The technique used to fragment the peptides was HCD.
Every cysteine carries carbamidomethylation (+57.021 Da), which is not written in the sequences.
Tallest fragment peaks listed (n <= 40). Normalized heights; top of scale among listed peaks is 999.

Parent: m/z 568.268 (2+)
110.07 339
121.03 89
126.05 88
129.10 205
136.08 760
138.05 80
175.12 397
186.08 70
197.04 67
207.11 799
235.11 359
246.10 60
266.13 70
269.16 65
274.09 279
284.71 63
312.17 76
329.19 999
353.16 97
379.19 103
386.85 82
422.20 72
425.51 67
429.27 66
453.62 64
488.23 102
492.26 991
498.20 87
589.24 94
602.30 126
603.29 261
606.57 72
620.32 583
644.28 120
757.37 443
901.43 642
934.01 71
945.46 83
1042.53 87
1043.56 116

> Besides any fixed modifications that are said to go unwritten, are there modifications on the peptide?
No modifications to list.

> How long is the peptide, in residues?
10 residues.

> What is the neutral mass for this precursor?
1134.521 Da, i.e. (m/z − 1.00728) × 2.

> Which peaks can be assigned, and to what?
ion	m/z
y3+	329.19
y4+	492.26
a2+	207.11
immonium Y	136.08
y8+	901.43
y5+	620.32
y6+	757.37
y1+	175.12
b2+	235.11
immonium H	110.07
y5-NH3+	603.29
b6+	644.28
y6++	379.19
SHQ internal	353.16
y3-NH3+	312.17
HQ internal	266.13

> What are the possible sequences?
YAGSHQYPGR
Probability correct: 0.99

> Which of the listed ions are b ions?
b2 and b6.

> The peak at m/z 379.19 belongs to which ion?
The annotation at m/z 379.19 is y6++, which stands for the last 6 residues (HQYPGR), charge 2+.

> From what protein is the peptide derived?
Golgi resident protein GCP60 (ACBD3, Q9H3P7), residues 492 to 501.